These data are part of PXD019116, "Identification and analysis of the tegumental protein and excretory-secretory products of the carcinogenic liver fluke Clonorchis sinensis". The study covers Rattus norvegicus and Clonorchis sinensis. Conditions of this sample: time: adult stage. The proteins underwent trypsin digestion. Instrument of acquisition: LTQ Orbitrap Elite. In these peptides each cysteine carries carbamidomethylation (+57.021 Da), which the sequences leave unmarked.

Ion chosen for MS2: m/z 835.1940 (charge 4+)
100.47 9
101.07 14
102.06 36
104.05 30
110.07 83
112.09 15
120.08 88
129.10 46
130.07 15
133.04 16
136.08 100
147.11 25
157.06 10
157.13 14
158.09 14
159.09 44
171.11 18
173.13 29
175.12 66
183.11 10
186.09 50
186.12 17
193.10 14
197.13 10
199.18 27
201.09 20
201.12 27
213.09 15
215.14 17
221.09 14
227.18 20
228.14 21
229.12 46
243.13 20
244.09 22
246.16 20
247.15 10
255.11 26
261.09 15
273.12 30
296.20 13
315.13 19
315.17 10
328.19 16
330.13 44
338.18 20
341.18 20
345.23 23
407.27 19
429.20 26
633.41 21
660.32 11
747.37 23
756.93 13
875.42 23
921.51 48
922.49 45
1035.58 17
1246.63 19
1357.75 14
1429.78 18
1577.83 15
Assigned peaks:
imm(E) 102.06
imm(M) 104.05
imm(H) 110.07
imm(R-NH3) 112.09
imm(Y) 136.08
y1-NH3+ 158.09
y1+ 175.12
a2+ 199.18
b2+ 227.18
y2+ 246.16
NEA internal 315.13
y3-NH3+ 328.19
y3+ 345.23
b6+ 633.41
y6+ 660.32
y7+ 747.37
y9+ 875.42
Sequences that fit:
1. ILGVHLLGPSAGELINEAALAMEYGASAEDVAR | 90%
PTMs: none
Chemical formula: C146H237N39O48S
Precursor mass error: +13.3 ppm
Intensity explained: 34%
Bond coverage: 8 of 32
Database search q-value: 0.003
Protein: dihydrolipoyl dehydrogenase (CLF_110627, H2KSW9)
Measured neutral mass: 3336.747 Da
Order not fixed by the main ion series: G3-L6, L7-Y24, G25-A26, A28-D30